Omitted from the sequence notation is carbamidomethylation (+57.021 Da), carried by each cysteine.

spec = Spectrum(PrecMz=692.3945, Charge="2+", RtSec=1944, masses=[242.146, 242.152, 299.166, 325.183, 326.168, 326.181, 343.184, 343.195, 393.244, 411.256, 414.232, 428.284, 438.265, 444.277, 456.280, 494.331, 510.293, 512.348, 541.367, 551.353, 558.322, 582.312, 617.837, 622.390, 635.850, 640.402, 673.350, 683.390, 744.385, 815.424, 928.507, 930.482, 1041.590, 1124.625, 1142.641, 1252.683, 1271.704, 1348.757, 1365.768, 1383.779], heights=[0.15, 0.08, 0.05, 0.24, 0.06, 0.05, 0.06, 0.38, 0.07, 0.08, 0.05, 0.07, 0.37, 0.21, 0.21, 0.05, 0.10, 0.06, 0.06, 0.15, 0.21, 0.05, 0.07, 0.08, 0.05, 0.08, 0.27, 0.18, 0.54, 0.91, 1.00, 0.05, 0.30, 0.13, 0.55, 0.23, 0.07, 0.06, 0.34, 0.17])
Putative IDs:
1. IQTILAADNPVTK 0.99
Mods: none; Precursor error: -1.8 ppm; Matched intensity: 82%; Bond coverage: 9 of 12; Source protein: N-succinylarginine dihydrolase 1 (astB1, Q9AAL4); Protein positions: 325-337; Organism: Caulobacter vibrioides; Measured neutral mass: 1382.774 Da; Cleavage: one end was not made by the enzyme
What each peak is: 444.277 y4; 558.322 y5; 673.350 y6; 744.385 y7; 815.424 y8; 928.507 y9; 1041.590 y10; 1142.641 y11; 635.850 y12^2; 242.152 b2; 343.195 b3; 456.280 b4; 640.402 b6; 1124.625 y11-H2O; 1252.683 y12-H2O; 325.183 b3-H2O; 326.168 b3-NH3; 438.265 b4-H2O; 551.353 b5-H2O; 622.390 b6-H2O; 428.284 a4; 683.390 precursor-H2O^2; 1383.779 precursor

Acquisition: Derived from Caulobacter vibrioides NA1000. Sample conditions: strain: NA1000; medium: PYE. Peptides were generated by digestion with trypsin. Tandem mass spectra were obtained on timsTOF Pro.